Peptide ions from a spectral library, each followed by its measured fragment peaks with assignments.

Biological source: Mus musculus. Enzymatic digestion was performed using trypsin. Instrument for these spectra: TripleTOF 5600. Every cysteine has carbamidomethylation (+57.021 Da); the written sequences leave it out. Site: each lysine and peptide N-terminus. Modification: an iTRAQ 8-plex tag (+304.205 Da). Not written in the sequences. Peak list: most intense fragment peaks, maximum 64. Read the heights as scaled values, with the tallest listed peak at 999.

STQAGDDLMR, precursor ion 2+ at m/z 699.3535
141.097 45
145.102 60
158.083 176
160.089 999
161.115 52
162.096 188
166.105 78
175.118 169 y1
191.126 45
201.184 123
203.184 47
219.196 60
229.109 53
289.139 49
305.219 52
306.178 52
317.206 123
335.184 58
362.236 54
374.222 60
374.241 79
392.229 45
392.245 71 b1
409.376 60
419.241 245 y3
419.259 120
475.276 52 b2-18
493.289 65 b2
534.269 234 y4
534.290 52
595.346 46
612.307 45
621.358 73 b3
681.362 45
690.334 91 parent-18^2+
692.385 78 b4
706.318 103 y6
749.390 73
777.335 92
777.381 45
778.431 47
794.378 71
864.441 91 b6
887.408 60 y8-18
888.388 65 y8-17
905.421 45 y8
979.473 130 b7
1006.474 124 y9
1007.461 52
1075.519 58 b8-17
1076.497 52
1092.538 78 b8
1093.456 129
1093.496 444
1093.523 197
1093.560 52
1094.543 47
1223.580 60 b9
1235.591 84
1237.614 46
1238.635 86
1253.603 110
1255.624 65
1397.563 71
Confidence in the match: 99%